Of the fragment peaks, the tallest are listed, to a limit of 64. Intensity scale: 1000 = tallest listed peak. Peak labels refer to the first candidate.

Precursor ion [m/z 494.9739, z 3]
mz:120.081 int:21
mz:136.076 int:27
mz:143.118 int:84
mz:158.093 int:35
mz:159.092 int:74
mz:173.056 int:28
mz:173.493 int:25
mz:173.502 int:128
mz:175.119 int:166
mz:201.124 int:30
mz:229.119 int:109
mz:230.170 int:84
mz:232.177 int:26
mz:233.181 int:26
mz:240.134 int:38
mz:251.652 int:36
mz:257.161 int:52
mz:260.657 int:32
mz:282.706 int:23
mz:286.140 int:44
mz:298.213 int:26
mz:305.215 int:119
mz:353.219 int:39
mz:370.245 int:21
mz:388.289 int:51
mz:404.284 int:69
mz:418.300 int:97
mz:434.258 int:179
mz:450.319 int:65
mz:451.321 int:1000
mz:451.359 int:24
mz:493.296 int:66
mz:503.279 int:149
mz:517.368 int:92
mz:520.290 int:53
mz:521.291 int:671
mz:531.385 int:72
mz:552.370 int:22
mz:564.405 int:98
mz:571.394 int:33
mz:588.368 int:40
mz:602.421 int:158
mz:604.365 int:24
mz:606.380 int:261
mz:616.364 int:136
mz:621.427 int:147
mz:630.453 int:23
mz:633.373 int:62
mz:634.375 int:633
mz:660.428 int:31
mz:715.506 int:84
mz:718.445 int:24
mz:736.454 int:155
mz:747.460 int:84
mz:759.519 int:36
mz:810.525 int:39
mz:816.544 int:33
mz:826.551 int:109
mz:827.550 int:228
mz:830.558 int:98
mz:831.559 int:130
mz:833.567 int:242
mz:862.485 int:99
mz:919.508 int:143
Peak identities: y1+ (451.321), b2+ (521.291), b3+ (634.375), a3+ (606.380), b1+ (434.258), y4+ (736.454), b2-H2O+ (503.279), y3+ (621.427), b6+ (919.508), b3-H2O+ (616.364), intact tag (305.215), int ID (229.119), b5+ (862.485), y2+ (564.405), b4+ (747.460), a2+ (493.296), int IDG (286.140), int SL (201.124), int DG (173.056), y4-H2O+ (718.445), y2++ (282.706)
Likeliest peptide: [+304.2071]-ESLIDGIK[+304.2071]
Confidence in the match: possible, 50%
Runners-up: [+304.2071]-ESILDGLK[+304.2071] - possible, 50%
Precursor neutral mass: 1481.900 Da

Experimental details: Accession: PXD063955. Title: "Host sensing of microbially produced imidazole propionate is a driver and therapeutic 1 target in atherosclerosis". Sample origin: Mus musculus. The digest was prepared with trypsin. Run on Orbitrap Fusion, fragmented with HCD.